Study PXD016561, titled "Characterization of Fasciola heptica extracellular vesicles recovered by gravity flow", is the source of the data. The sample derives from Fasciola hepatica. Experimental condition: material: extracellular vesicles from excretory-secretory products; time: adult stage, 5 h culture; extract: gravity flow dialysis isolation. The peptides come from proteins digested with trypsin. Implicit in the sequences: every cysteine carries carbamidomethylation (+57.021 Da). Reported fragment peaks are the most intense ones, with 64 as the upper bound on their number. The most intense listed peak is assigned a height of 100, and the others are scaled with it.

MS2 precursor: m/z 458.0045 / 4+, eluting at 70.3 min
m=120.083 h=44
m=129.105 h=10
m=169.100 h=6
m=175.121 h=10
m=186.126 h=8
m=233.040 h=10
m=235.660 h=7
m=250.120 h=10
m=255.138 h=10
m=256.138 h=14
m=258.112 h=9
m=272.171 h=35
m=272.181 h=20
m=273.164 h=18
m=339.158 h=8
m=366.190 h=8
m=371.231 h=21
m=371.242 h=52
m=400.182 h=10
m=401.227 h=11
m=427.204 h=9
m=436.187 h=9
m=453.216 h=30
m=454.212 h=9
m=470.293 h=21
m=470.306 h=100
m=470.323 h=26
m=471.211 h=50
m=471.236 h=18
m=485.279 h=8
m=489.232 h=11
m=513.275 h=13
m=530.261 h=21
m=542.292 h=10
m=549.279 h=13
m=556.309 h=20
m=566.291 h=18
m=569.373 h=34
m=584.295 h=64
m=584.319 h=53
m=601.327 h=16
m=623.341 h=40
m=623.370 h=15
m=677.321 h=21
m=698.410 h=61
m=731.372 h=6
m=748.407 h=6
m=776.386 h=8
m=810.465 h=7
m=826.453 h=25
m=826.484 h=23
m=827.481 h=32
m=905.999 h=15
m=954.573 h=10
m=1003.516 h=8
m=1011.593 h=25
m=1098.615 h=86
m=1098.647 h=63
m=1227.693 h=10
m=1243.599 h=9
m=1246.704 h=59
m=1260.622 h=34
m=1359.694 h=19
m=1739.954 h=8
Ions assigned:
y1+ 175.121
y2+ 272.171
y3+ 371.242
y3++ 186.126
y4+ 470.306
y4++ 235.660
y5+ 569.373
y6+ 698.410
y7+ 826.484
y8+ 954.573
y9+ 1011.593
y10+ 1098.615
y11++ 623.341
b2+ 169.100
b5+ 471.211
b6+ 584.295
b7+ 731.372
b10+ 1003.516
b11++ 566.291
b12+ 1260.622
b13+ 1359.694
y11-H2O+ 1227.693
y16-H2O+ 1739.954
b5-H2O+ 453.216
b12-NH3+ 1243.599
a6+ 556.309
internal PSTN 400.182
imm(F) 120.083
Assignment: APSTNIFSGKQEVVVPR (0.98)
Modified residues: none | Calculated monoisotopic mass: 1827.9843 Da | Intensity explained: 57% | Cleavages seen: 13 of 16 | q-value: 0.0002